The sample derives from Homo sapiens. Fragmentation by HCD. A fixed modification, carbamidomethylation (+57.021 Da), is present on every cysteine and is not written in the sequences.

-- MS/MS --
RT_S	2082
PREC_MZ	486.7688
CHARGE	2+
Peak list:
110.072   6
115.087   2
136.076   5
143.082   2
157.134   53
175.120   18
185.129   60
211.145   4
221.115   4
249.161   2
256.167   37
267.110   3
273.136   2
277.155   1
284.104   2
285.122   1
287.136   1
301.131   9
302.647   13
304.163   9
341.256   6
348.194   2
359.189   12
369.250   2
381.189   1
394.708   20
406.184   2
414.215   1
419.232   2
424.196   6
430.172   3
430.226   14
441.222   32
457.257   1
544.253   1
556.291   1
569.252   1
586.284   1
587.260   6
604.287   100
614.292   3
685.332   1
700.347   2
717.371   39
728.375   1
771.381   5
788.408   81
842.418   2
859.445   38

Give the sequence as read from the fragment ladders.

Neutral precursor mass: 971.523 Da, from m/z 486.7688 at charge 2+.

y ions: C-terminus first, starting mass water plus a proton (19.018):
y1 175.120: +156.102 = R
y2 304.163: +129.043 = E
y3 441.222: +137.059 = H
y4 604.287: +163.065 = Y
y5 717.371: +113.084 = L/I
y6 788.408: +71.037 = A
y7 859.445: +71.037 = A
Step from the final y ion to the whole peptide (MH+): 113.09 = L/I

In the b series, reading runs from the N-terminus and begins at a proton (1.007):
b2 185.129: +184.122 = tentatively A + L/I, order unknown
b3 256.167: +71.038 = A
b4 369.250: +113.083 = L/I

The peptide comes out as LAAIYHER, calculated mass 971.519 Da. The steps do not tell L from I, so the letters chosen there are not shown by the ladders.

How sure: high
Fragment matches: y4 at 604.287; y6 at 788.408; b2 at 185.129; a2 at 157.134; y5 at 717.371; y7 at 859.445; b3 at 256.167; y3 at 441.222; y6++ at 394.708; y1 at 175.120; y7++ at 430.226; y4++ at 302.647; y5++ at 359.189; y2 at 304.163; internal YH at 301.131; y3-NH3 at 424.196; y4-NH3 at 587.260; a4 at 341.256; imm(H) at 110.072; imm(Y) at 136.076; y6-NH3 at 771.381; internal HE at 267.110; internal YHE at 430.172; y5-NH3 at 700.347; internal IY-CO at 249.161; y7-NH3 at 842.418; internal AA-CO at 115.087; internal AA at 143.082; internal YH-CO at 273.136; internal AIY at 348.194; internal AAIY at 419.232; b4 at 369.250; internal IYH at 414.215; internal IY at 277.155; y2-NH3 at 287.136